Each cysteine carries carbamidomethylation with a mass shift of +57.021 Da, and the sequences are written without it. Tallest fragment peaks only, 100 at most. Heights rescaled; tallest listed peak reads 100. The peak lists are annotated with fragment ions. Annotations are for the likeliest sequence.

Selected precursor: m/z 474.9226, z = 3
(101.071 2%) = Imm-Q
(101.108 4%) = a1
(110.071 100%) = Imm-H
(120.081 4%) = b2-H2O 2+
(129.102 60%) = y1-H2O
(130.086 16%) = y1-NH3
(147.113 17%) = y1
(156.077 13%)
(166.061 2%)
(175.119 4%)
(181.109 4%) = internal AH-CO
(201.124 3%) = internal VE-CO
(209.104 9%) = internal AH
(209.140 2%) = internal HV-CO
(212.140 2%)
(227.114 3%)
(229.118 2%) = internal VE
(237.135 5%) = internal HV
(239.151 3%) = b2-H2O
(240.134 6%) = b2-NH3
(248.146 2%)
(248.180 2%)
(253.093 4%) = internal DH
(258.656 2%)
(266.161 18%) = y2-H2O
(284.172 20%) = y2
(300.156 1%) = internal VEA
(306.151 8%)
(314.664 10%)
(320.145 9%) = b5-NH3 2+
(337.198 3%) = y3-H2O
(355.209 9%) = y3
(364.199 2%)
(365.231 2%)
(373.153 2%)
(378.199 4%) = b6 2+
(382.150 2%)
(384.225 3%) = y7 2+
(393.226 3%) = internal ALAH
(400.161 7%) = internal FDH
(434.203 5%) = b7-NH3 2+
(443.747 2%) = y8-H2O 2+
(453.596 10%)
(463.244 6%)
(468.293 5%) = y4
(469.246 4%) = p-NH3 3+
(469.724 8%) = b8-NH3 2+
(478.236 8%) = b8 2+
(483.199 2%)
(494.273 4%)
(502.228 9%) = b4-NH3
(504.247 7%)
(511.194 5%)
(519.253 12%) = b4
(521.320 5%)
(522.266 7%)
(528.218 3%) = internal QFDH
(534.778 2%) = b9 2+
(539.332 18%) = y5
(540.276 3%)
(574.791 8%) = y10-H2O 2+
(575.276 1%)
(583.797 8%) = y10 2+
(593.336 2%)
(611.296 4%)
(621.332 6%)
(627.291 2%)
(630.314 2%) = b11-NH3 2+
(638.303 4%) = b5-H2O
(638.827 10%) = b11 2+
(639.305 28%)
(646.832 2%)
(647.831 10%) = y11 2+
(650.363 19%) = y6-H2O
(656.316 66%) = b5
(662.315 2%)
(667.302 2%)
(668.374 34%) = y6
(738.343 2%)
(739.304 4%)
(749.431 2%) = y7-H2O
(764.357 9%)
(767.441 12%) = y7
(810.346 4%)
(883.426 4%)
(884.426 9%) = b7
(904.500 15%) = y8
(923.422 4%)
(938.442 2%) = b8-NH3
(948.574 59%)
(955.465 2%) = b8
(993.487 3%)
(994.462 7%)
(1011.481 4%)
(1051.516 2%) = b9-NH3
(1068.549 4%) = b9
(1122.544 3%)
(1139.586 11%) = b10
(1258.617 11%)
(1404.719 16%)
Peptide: KQFDHVEALAHK
Match confidence: high
Lower-ranked matches: none
Modifications: none; Elemental formula: C64H99N19O18; Theoretical neutral mass: 1421.7415 Da; Intensity explained: 69%; Bond coverage: 10 of 11; Source protein: Tetratricopeptide repeat protein 1 (SMACR_08103, A0A8S8ZQF8); Residues: 356-367; Organism: Sordaria macrospora; Observed mass: 1421.746 Da; Residues whose order the peaks leave open: F3-D4

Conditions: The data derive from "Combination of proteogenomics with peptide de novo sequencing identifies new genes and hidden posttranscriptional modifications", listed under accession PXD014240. The sample was taken from Sordaria macrospora. Sample conditions: strain: R19027 (wild type); genotype: wild type; genome: PRJNA391581; material: mycelium; time: 7 days; medium: BMM liquid medium; method: trypsin digestion, pH 8. The protease here was trypsin.